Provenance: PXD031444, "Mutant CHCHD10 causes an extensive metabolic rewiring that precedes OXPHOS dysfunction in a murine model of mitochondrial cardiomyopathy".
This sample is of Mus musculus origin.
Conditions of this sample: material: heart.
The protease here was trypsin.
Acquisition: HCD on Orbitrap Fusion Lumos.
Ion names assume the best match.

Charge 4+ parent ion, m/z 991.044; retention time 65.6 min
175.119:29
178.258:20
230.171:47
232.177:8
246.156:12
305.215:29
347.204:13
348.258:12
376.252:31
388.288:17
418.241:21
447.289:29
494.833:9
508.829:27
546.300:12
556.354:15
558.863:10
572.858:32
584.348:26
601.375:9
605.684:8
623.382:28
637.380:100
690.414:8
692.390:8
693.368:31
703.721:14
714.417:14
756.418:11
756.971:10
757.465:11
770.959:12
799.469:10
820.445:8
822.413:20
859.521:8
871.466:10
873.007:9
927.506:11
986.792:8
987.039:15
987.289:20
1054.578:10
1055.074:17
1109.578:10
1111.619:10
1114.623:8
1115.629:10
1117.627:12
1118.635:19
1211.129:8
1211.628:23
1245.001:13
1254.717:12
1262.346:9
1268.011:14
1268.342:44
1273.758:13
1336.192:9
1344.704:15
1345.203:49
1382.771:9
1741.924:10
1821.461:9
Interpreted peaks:
| m/z | ion |
|---|---|
| 175.119 | y1 |
| 246.156 | y2 |
| 347.204 | y3 |
| 418.241 | y4 |
| 546.300 | y5 |
| 693.368 | y6 |
| 822.413 | y7 |
| 1254.717 | y8 |
| 1382.771 | y9 |
| 820.445 | y11++ |
| 927.506 | y13++ |
| 1211.129 | y18++ |
| 1344.704 | y21++ |
| 376.252 | b1 |
| 447.289 | b2 |
| 584.348 | b3 |
| 508.829 | b4++ |
| 572.858 | b5++ |
| 1273.758 | b6 |
| 637.380 | b6++ |
| 714.417 | b8++ |
| 770.959 | b9++ |
| 799.469 | b10++ |
| 873.007 | b11++ |
| 1054.578 | b14++ |
| 1336.192 | y21-NH3++ |
| 348.258 | a1 |
| 556.354 | a3 |
| 986.792 | prec-NH3++++ |
| 690.414 | internal-K(+304.21)QE |
| 305.215 | intact tag |
| 987.039 | prec-NH3++++ isotope |
| 987.289 | prec-NH3++++ 2nd isotope |
| 1055.074 | b14++ isotope |
| 1211.628 | y18++ isotope |
Match: (+304.21)-AAHK(+304.21)QEPGLGFSFELTEQQK(+304.21)EFQATAR
Match probability: 0.99
Alternatives: none in contention
Modifications: a TMTpro tag on the N-terminus, a TMTpro tag on K4 and a TMTpro tag on K20 | Chemical formula: C159[13C]21H281N41[15N]6O52 | Bonds covered: 21 of 26 | From protein: Medium-chain specific acyl-CoA dehydrogenase, mitochondrial (Acadm, P45952) | Location: 27-53 | Organism: Mus musculus | Neutral mass: 3960.147 Da | Order not fixed by the main ion series: P7-G8, S12-E14, L15-T16, E17-Q18